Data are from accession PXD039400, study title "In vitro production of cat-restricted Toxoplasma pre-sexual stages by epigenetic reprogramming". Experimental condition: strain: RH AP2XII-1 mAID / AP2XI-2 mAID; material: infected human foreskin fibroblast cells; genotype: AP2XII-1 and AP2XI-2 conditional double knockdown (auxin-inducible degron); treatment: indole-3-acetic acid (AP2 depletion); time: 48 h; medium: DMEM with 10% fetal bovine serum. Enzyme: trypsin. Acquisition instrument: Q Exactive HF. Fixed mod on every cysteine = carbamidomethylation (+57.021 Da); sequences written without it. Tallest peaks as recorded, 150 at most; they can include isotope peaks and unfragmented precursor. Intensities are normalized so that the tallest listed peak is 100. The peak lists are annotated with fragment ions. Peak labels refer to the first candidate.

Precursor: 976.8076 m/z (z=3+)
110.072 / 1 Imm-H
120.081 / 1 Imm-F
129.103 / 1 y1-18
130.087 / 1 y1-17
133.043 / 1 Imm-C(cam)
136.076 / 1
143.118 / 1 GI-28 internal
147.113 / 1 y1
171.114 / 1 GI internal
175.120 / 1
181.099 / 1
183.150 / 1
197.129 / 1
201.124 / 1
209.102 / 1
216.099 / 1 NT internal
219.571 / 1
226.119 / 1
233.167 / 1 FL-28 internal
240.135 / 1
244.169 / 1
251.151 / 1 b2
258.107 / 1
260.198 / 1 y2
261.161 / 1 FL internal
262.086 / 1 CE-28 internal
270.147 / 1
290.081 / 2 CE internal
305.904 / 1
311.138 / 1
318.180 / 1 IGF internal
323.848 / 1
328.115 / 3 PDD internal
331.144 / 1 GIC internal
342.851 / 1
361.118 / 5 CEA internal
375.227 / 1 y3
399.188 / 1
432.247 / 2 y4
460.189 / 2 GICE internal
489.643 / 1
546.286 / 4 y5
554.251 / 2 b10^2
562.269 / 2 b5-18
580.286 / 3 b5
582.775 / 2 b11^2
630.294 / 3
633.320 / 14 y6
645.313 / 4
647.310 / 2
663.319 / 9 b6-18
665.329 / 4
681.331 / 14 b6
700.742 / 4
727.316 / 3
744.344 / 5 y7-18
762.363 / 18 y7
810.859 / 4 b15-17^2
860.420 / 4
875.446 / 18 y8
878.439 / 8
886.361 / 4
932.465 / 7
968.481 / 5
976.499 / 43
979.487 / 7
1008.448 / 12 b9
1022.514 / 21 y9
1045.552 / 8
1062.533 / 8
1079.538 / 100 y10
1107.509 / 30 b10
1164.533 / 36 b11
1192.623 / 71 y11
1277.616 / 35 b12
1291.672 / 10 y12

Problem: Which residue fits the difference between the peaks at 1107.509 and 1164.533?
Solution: Gap of 57.024 observed, consistent with residue mass 57.021 for glycine (G).

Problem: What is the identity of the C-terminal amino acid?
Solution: K (lysine).

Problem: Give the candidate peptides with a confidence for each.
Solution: LHNNTTPDDVGICEAVIGFLESNGDLK
ID confidence: high

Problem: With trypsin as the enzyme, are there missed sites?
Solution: It has none.

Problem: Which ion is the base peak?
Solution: The ion y10 gives the peak at m/z 1079.538; it corresponds to the last 10 residues (GFLESNGDLK), charge 1+.

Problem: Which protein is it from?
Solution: Alpha-glucan water dikinase 1, putative (BN1205_031610, A0A0F7V3N2, Toxoplasma gondii), residues 854 to 880 (not unique: other genes encoding it, 1).

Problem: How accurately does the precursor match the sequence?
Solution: The deviation from the calculated m/z of 976.8063 is +1.3 ppm.